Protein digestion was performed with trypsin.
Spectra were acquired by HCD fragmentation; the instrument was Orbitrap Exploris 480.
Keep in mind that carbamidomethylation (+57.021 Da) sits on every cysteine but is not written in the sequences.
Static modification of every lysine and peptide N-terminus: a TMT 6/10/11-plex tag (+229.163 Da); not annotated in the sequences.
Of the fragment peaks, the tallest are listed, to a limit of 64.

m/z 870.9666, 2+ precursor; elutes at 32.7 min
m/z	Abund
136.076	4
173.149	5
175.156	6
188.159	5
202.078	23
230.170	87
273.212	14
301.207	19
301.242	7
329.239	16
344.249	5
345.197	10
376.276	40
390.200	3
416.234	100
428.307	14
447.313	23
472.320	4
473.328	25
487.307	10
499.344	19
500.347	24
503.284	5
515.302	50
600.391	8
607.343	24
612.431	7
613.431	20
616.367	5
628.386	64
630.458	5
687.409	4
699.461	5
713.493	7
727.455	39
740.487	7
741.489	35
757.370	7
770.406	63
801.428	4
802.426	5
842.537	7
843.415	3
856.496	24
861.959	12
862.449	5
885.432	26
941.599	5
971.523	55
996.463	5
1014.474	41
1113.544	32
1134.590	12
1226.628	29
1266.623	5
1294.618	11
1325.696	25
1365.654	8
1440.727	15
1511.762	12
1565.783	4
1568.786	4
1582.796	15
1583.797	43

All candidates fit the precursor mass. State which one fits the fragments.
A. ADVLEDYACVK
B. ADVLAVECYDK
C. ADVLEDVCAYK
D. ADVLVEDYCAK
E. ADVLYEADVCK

It's D: ADVLVEDYCAK.

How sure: secure
Marked peaks: 376.276 is y1, 447.313 is y2, 607.343 is y3, 770.406 is y4, 885.432 is y5, 1014.474 is y6, 1113.544 is y7, 1226.628 is y8, 1325.696 is y9, 1440.727 is y10, 301.207 is b1, 416.234 is b2, 515.302 is b3, 628.386 is b4, 727.455 is b5, 856.496 is b6, 971.523 is b7, 1134.590 is b8, 1294.618 is b9, 1365.654 is b10, 996.463 is y6-H2O, 273.212 is a1, 487.307 is a3, 600.391 is a4, 699.461 is a5, 1266.623 is a9, 861.959 is p-H2O 2+, 862.449 is p-NH3 2+, 136.076 is immonium Y, 230.170 is tag ion